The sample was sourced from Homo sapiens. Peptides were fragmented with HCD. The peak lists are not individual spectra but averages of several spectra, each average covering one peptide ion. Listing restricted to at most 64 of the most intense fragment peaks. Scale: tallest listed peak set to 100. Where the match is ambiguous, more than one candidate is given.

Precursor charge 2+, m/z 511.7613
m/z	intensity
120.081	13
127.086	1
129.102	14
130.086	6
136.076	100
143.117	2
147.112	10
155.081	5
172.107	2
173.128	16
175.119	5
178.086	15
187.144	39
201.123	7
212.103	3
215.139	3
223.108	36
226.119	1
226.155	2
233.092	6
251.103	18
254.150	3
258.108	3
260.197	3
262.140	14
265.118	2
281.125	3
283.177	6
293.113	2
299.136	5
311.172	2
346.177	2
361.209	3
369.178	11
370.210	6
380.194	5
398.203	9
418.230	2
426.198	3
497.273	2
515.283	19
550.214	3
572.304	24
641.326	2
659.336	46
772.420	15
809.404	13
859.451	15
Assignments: 147.112 = y1+, 262.140 = y2+, 361.209 = y3+, 418.230 = y4+, 515.283 = y5+, 572.304 = y6+, 659.336 = y7+, 772.420 = y8+, 859.451 = y9+, 251.103 = b2+, 129.102 = y1-H2O+, 130.086 = y1-NH3+, 497.273 = y5-H2O+, 641.326 = y7-H2O+, 233.092 = b2-H2O+, 346.177 = b3-H2O+, 223.108 = a2+, 127.086 = int(GP-CO), 155.081 = int(GP), 173.128 = int(SI-CO), 201.123 = int(SI), 212.103 = int(GPG), 254.150 = int(PGV), 299.136 = int(SGPG), 311.172 = int(GPGV), 369.178 = int(PGVD), 136.076 = Imm-Y
Shortlist:
* YSISGPGVDK (99%)
Modified residues: none
Backbone bonds with an ion: 9 of 9
Source protein: Desmocollin-1 (DSC1, Q08554)
Protein positions: 170-179